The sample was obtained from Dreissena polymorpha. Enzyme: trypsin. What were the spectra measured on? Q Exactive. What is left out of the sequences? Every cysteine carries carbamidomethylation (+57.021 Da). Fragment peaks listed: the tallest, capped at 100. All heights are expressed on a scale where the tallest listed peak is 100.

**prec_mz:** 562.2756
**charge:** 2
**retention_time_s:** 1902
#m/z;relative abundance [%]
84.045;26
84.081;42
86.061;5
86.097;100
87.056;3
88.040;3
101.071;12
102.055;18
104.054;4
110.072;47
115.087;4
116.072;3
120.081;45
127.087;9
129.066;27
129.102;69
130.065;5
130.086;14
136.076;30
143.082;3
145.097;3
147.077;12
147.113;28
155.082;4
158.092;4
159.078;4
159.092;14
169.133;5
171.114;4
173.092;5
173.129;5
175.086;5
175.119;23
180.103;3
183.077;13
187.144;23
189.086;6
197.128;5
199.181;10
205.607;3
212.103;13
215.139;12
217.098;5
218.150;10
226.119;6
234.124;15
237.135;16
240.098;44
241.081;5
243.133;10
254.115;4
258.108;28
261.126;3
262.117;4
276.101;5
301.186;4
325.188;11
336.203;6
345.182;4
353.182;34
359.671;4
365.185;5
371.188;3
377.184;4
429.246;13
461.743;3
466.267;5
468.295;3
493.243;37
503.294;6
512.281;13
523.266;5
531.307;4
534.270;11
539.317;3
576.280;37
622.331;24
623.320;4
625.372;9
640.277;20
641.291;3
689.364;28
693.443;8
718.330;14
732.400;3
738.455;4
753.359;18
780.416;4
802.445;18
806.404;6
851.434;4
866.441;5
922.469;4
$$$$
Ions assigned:
86.097 Imm-L/I
129.102 y1-H2O
240.098 b2-H2O
84.081 Imm-K-NH3
576.280 y6-CH4SO
493.243 y5
353.182 b3-H2O
258.108 b2
689.364 y7-CH4SO
147.113 y1
84.045 Imm-E-H2O
640.277 y6
102.055 a1
802.445 y8-CH4SO
753.359 y7
130.086 y1-NH3
429.246 y5-CH4SO
101.071 Imm-Q
218.150 y2
866.441 y8
241.081 b2-NH3
365.185 y3
466.267 b4-H2O
276.101 M[Oxidation]GA internal
104.054 Imm-M
301.186 y3-CH4SO
377.184 y7++
345.182 y7-CH4SO++
371.188 b3
Peptide: EQLLM[Oxidation]GAM[Oxidation]AK
Probability: 99%
Modifications: oxidation on M5 and oxidation on M8
Formula: C46H82N12O16S2
Calculated monoisotopic mass: 1122.5413 Da
Backbone bonds with an ion: 7 of 9
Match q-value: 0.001
Protein match: TCP-1-eta (DPMN_098691, A0A9D4R5Q7)
Position in protein: 18-27
Taxon: Dreissena polymorpha
Measured neutral mass: 1122.537 Da
Order taken from the database: E1-Q2, G6-A7